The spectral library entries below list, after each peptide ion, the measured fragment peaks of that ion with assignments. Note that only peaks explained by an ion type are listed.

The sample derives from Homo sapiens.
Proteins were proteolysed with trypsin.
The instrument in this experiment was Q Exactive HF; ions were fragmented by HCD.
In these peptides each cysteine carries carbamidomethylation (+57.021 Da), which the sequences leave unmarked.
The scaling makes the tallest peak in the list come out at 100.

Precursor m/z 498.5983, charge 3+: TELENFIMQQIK
104.054	16	imm. M
120.082	100	imm. F
129.103	10	y1-H2O
130.087	9	y1-NH3
147.113	15	y1
203.106	12	a2
231.099	22	b2
260.199	7	y2
344.184	10	b3
357.182	11	internal LEN
370.247	11	y3-H2O
371.230	12	y3-NH3
388.166	26	internal MQQ
388.260	7	y3
516.320	13	y4
587.264	15	b5
647.357	83	y5
717.323	6	b6-NH3
734.329	17	b6
Conf.: very high

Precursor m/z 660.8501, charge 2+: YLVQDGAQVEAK
101.072	39	imm. Q
102.056	22	imm. E
129.103	86	y1-H2O
130.087	26	y1-NH3
136.076	100	imm. Y
147.113	36	y1
218.151	13	y2
249.162	67	a2
277.156	54	b2
817.409	37	y8
928.440	25	y9-NH3
Conf.: very high

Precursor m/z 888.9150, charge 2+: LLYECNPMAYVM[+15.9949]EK
129.103	39	y1-H2O
130.087	17	y1-NH3
136.076	100	imm. Y
147.114	28	y1
199.182	74	a2
227.177	71	b2
390.240	16	b3
423.193	38	y3
685.323	46	y5
756.372	31	y6
872.400	26	b7-H2O
920.460	55	y8-CH4SO
984.459	89	y8
1098.520	23	y9
1194.535	18	y10-CH4SO
1258.531	26	y10
1387.594	24	y11
Conf.: very high